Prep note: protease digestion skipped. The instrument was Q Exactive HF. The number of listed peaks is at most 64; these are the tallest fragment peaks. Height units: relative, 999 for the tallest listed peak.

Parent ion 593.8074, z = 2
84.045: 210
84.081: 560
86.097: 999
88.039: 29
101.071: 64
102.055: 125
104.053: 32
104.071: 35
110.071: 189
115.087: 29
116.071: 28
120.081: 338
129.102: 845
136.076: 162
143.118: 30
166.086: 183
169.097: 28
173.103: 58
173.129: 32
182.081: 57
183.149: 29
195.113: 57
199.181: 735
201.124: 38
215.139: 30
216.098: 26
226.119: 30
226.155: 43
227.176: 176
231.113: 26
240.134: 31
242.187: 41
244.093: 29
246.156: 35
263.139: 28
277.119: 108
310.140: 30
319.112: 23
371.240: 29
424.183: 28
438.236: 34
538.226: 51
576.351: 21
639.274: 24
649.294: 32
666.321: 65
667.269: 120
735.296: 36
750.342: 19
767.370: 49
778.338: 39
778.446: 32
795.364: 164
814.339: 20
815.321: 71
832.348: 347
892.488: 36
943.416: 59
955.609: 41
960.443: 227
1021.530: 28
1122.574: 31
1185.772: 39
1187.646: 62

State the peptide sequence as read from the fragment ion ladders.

From precursor m/z 593.8074 and charge 2+, the neutral mass comes to 1185.600 Da.

y ladder (C-terminus first), start = water + proton (19.018):
y1 166.086: +147.068 = F
y ion 735.296: +569.210 = a stretch that the mass alone does not identify
y ion 832.348: +97.052 = P
y ion 960.443: +128.095 = K
Remaining mass between the last y ion and MH+: 226.16 = tentatively L/I + L/I

The b-ion series, read from the N-terminus, with a start of 1.007 (one proton):
b2 227.176: +226.169 = tentatively L/I + L/I
b ion 778.446: +551.270 = a stretch that the mass alone does not identify
b ion 892.488: +114.042 = N
b ion 1021.530: +129.042 = E
MH+ less water exceeds the last b ion by 147.07, corresponding to F

Given the precursor mass, the b ion at 778.446 and the y ion at 735.296 break bonds that are 326.13 apart: tentatively Y + Y

Combined: [gap 226.169]KP[gap 326.13]NEF. These steps give only the mass of each gap.

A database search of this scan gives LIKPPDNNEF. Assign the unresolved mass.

226.169 = LI (calculated 226.168)
326.13 = PDN (calculated 326.123)
Total: 1185.603 Da calculated, 1185.600 Da from the precursor.

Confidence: secure, 99%
Ion assignments:
immonium L/I 86.097
a(2) 199.181
immonium K-NH3 84.081
y(7) 832.348
immonium F 120.081
y(8) 960.443
immonium E-H2O 84.045
y(1) 166.086
b(2) 227.176
immonium E 102.055
internal PPDNNE 667.269
y(2)-H2O 277.119
y(7)-NH3 815.321
y(8)-NH3 943.416
internal PP 195.113
internal PPDNN 538.226
internal KP 226.155
internal IK 242.187
b(8) 892.488
y(6) 735.296
b(8)-NH3++ 438.236
b(7) 778.446
internal PPD 310.140
immonium D 88.039
internal NE 244.093
internal PPDN 424.183
b(9) 1021.530
internal NE-CO 216.098
y(7)-H2O 814.339